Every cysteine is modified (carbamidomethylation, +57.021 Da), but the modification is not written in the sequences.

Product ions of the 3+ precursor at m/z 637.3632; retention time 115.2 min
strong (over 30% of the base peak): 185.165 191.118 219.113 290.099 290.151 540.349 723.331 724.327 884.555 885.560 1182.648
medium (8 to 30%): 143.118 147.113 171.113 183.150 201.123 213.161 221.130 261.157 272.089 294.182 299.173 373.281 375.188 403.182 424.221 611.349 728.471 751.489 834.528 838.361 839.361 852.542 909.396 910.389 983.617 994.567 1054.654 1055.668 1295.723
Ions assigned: 147.113 = y(1)+, 185.165 = a(2)+, 213.161 = b(2)+, 611.349 = y(5)+, 994.567 = y(9)+, 1182.648 = y(11)+, 1295.723 = y(12)+
Putative peptide: VLSSDIISTNGVIHVIDK (confidence 90%)
Molecular formula: C84H144N22O28
Theoretical neutral mass: 1909.0520 Da
Error: +8.2 ppm
Share of listed intensity explained: 17%
Another precursor seems to contribute: KQGLLPLTFADPSDYNK/3 at m/z 636.34, with 261.157 = y(2)+, 424.221 = y(3)+, 540.349 = b(5)+, 723.331 = y(6)+, 838.361 = y(7)+, 909.396 = y(8)+

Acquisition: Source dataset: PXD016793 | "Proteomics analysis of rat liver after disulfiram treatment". This sample is of Rattus norvegicus origin. The sample: strain: Sprague-Dawley; material: liver; treatment: none (standard diet alone); dose: 0 mg/kg body weight; medium: standard diet; time: 12 weeks. Enzyme used for proteolysis: trypsin. Spectra were recorded on Q Exactive using HCD fragmentation.